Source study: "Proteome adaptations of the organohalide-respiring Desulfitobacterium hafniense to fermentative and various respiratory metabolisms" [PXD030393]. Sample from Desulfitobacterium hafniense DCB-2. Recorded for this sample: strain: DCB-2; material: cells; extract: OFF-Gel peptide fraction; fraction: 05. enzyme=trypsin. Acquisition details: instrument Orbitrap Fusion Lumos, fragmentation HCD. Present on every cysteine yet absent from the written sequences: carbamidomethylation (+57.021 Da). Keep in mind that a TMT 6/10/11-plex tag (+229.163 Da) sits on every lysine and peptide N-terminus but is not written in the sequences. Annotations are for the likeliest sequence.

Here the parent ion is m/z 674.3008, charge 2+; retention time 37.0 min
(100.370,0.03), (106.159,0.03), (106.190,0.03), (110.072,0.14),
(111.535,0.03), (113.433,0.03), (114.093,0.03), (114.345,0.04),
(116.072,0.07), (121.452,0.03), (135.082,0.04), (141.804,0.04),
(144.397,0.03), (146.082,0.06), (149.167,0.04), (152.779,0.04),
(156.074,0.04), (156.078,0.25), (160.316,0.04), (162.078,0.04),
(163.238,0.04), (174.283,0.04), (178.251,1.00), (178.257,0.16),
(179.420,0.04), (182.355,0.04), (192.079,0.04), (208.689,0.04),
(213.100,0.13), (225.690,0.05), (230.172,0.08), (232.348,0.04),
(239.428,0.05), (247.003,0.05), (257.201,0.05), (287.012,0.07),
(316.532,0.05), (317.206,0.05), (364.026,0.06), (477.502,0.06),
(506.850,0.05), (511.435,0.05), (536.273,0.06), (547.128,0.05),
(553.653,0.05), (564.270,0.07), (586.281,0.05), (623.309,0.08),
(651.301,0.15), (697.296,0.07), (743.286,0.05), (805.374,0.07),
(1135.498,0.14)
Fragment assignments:
| m/z | ion |
|---|---|
| 156.078 | y1+ |
| 213.100 | y2+ |
| 697.296 | y8+ |
| 317.206 | b1+ |
| 564.270 | b3+ |
| 651.301 | b4+ |
| 805.374 | b6+ |
| 1135.498 | b10+ |
| 536.273 | a3+ |
| 623.309 | a4+ |
| 110.072 | Imm-H |
| 230.172 | whole tag |
Candidate: SSCSPGGTGDGH
Assignment confidence: 99%
Formula: C49[13C]4H83N16[15N]O22S; Intensity explained: 30%; Bond coverage: 6 of 11; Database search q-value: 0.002; From protein: Urocanate reductase (Dhaf_3960, B8FSI5); Position in protein: 347-358; Organism: Desulfitobacterium hafniense; Measured neutral mass: 1346.587 Da; Specificity: one end was not made by the enzyme